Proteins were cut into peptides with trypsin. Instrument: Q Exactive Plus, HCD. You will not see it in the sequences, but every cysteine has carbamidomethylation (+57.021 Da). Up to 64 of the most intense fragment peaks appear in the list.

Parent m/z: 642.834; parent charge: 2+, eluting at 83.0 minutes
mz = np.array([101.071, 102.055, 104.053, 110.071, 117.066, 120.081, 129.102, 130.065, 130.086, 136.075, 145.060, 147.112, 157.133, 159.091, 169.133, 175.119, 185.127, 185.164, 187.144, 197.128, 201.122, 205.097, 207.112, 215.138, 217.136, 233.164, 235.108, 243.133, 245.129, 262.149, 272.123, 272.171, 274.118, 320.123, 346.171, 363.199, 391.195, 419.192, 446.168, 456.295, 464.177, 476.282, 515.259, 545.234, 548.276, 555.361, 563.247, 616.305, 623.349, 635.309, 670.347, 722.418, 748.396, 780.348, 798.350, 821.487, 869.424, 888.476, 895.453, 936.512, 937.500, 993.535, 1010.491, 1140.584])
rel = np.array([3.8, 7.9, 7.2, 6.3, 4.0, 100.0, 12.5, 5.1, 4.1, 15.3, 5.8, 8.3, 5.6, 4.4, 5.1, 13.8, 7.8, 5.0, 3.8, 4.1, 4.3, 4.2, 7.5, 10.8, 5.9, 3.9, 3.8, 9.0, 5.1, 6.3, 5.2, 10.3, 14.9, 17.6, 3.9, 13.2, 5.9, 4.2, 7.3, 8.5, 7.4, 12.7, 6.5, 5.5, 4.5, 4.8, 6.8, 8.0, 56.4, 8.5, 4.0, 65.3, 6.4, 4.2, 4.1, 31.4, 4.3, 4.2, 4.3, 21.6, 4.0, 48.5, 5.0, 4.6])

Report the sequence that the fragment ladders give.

The precursor m/z of 642.834 at charge 2+ translates to a neutral mass of 1283.653 Da.

y series, read from the C-terminus, starting from water plus a proton (19.018):
y1 175.119: +156.101 = R
y2 262.149: +87.030 = S
y3 363.199: +101.050 = T
y4 476.282: +113.083 = L/I
y5 623.349: +147.067 = F
y6 722.418: +99.069 = V
y7 821.487: +99.069 = V
y8 936.512: +115.025 = D
y9 993.535: +57.023 = G
Subtract the last y ion from the whole peptide (MH+): 291.13 = a gap that fits Q + Y (order open)

Starting from a proton (1.007), the b series reads from the N-terminus:
b2 145.060: +144.053 = a gap that fits G + S (order open)
b 464.177: +319.117 = an unresolved gap
b 563.247: +99.070 = V

Across the two ladders, b 145.060 to the complement of y 993.535: 147.07 = F

Result: <gap 144.053>FGDVVFLTSR, incomplete where a mass is shown. Any L could be I.

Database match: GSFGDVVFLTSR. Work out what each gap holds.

144.053 Da is GS, whose residues add up to 144.053.
Whole peptide: calculated 1283.651 Da, measured 1283.653.

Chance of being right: 0.99
Identified fragments: 120.081 imm F, 722.418 y(6), 623.349 y(5), 993.535 y(9), 821.487 y(7), 936.512 y(8), 320.123 int FGD, 274.118 b(3)-H2O, 175.119 y(1), 363.199 y(3), 476.282 y(4), 215.138 int LT, 207.112 int SF-CO, 464.177 b(5), 446.168 b(5)-H2O, 563.247 b(6), 262.149 y(2), 145.060 b(2), 545.234 b(6)-H2O, 272.123 int GDV, 419.192 int FGDV, 205.097 int FG, 197.128 int LT-H2O, 117.066 a(2), 346.171 y(3)-NH3, 235.108 int SF, 187.144 int LT-CO